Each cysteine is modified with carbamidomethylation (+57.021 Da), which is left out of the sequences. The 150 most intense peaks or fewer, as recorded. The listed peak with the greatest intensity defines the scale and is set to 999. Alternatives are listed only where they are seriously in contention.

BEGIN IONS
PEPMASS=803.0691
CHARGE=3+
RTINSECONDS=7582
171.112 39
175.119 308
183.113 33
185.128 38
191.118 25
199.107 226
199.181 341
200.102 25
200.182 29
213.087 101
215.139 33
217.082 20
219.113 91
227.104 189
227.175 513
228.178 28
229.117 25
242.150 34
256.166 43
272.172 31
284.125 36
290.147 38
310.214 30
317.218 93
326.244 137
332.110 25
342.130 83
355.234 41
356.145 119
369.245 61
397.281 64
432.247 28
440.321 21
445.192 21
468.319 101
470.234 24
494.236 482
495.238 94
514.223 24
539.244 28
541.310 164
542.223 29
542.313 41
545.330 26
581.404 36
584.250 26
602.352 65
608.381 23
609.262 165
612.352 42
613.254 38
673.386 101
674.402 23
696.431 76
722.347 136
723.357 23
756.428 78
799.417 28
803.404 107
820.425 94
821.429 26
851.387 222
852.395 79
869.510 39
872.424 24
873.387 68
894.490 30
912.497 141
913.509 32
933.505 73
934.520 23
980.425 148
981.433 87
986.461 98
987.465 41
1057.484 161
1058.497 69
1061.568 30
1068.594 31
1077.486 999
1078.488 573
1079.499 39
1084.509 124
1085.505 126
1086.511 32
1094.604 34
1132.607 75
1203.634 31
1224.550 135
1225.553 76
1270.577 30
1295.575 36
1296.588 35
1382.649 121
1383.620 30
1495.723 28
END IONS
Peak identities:
| m/z | ion |
|---|---|
| 175.119 | y(1) |
| 290.147 | y(2) |
| 219.113 | y(3)++ |
| 494.236 | y(4) |
| 609.262 | y(5) |
| 722.347 | y(6) |
| 851.387 | y(7) |
| 980.425 | y(8) |
| 1077.486 | y(9) |
| 539.244 | y(9)++ |
| 1224.550 | y(10) |
| 1295.575 | y(11) |
| 1495.723 | y(13) |
| 227.175 | b(2) |
| 326.244 | b(3) |
| 397.281 | b(4) |
| 468.319 | b(5) |
| 581.404 | b(6) |
| 696.431 | b(7) |
| 912.497 | b(9) |
| 894.490 | b(9)-H2O |
| 1094.604 | b(11)-H2O |
| 199.181 | a(2) |
| 440.321 | a(5) |
| 171.112 | internal-VA |
| 185.128 | internal-AL |
| 199.107 | internal-PE-CO |
| 217.082 | internal-SE |
| 227.104 | internal-PE |
| 229.117 | internal-LD |
| 242.150 | internal-VAA |
| 256.166 | internal-AAL |
| 332.110 | internal-DSE |
| 355.234 | internal-LVAA |
| 356.145 | internal-PEE |
| 445.192 | internal-LDSE |
| 200.182 | a(2) iso1 |
| 228.178 | b(2) iso1 |
| 495.238 | y(4) iso1 |
| 723.357 | y(6) iso1 |
| 852.395 | y(7) iso1 |
| 913.509 | b(9) iso1 |
| 981.433 | y(8) iso1 |
| 1078.488 | y(9) iso1 |
| 1079.499 | y(9) iso2 |
| 1225.553 | y(10) iso1 |
| 1296.588 | y(11) iso1 |
Peptide matches:
- LLVAALDSELSAFPEELDGFDR: 99%
Modified residues: none; Elemental formula: C108H167N25O37; Cleavages seen: 18 of 21; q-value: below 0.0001; Measured neutral mass: 2406.185 Da

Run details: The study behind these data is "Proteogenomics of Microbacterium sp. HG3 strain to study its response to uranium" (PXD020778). The sample comes from Microbacterium sp. Digest: trypsin. Measurements were performed with Q Exactive HF as the instrument.